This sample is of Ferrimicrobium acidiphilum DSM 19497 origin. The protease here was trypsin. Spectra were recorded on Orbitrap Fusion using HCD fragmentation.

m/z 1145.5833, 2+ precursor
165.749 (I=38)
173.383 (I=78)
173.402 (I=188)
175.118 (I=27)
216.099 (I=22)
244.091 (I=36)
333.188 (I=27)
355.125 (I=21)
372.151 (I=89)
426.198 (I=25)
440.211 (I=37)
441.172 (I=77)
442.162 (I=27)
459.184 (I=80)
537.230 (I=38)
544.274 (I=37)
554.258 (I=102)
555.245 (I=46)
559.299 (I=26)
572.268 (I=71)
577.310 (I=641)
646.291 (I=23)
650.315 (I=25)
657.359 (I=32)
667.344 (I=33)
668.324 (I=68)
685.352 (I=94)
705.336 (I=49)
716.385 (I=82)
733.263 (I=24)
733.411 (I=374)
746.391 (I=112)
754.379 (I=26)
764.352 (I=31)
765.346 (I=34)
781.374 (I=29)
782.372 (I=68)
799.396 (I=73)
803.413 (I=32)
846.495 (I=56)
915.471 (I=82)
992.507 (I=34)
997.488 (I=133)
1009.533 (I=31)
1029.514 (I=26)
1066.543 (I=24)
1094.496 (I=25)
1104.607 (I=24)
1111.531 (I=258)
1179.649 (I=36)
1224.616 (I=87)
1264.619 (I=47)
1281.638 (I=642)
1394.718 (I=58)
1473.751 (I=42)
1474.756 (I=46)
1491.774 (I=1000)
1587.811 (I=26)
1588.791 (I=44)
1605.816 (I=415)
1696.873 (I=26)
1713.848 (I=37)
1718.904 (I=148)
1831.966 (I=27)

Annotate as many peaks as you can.
175.118 y1 +R, 333.188 y3 +GT, 577.310 y5 +PF, 733.411 y6 +R, 846.495 y7 +I, 997.488 y8 +C(+47.98), 1111.531 y9 +N, 1224.616 y10 +I, 1281.638 y11 +G, 1394.718 y12 +I, 1491.774 y13 +P, 746.391 y13++, 1605.816 y14 +N, 803.413 y14++, 1718.904 y15 +L, 244.091 b2 +NE, 372.151 b3 +Q, 459.184 b4 +S, 572.268 b5 +L, 685.352 b6 +L, 799.396 b7 +N, 1009.533 b9 +PI, 1066.543 b10 +G, 1713.848 b15, 559.299 y5-H2O, 716.385 y6-NH3, 1094.496 y9-NH3, 1264.619 y11-NH3, 1473.751 y13-H2O, 1474.756 y13-NH3, 1587.811 y14-H2O, 1588.791 y14-NH3, 355.125 b3-NH3, 441.172 b4-H2O, 442.162 b4-NH3, 554.258 b5-H2O, 555.245 b5-NH3, 667.344 b6-H2O, 668.324 b6-NH3, 782.372 b7-NH3, 992.507 b9-NH3, 216.099 a2, 544.274 a5, 657.359 a6, 646.291 internal PIGINC(+47.98)

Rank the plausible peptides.
NEQSLLNPIGINC(+47.98)IRPFGTR, probability 0.90